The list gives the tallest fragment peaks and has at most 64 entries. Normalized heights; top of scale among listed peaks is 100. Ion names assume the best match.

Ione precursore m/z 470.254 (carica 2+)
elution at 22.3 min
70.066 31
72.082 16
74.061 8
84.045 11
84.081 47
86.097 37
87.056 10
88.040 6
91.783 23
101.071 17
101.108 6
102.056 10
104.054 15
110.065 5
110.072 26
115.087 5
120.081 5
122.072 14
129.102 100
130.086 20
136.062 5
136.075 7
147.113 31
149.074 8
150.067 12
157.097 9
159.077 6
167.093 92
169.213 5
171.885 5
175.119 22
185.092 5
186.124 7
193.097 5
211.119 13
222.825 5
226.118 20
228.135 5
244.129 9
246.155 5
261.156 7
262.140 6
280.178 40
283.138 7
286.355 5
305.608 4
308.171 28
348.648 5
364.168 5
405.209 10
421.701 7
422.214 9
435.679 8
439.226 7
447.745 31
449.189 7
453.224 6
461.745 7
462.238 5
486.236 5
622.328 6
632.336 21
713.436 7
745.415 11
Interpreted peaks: 147.113 = y1 | 261.156 = y2 | 405.209 = y4 | 632.336 = y6 | 745.415 = y7 | 308.171 = b2 | 422.214 = b3 | 622.328 = b5 | 129.102 = y1-18 | 130.086 = y1-17 | 244.129 = y2-17 | 167.093 = a1 | 280.178 = a2 | 461.745 = parent-17^2 | 84.081 = Imm-K-17 | 86.097 = Imm-L/I | 87.056 = Imm-N | 101.108 = Imm-K | 110.072 = Imm-H
Candidate: H[+57.0215]LNLSGNK - 0.50; else [+57.0215]-HLNLSGNK - 0.40

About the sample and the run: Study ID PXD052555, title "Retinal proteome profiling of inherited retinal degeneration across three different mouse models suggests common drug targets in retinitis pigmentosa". The biological source of the sample is Mus musculus. The sample: material: retina; genotype: wild type; health: healthy; time: postnatal day 38; setting: dark rearing to postnatal day 28, then cyclic light rearing for 9 days; sex: female. Enzymatic digestion was performed using trypsin. Acquisition details: instrument Q Exactive, fragmentation HCD.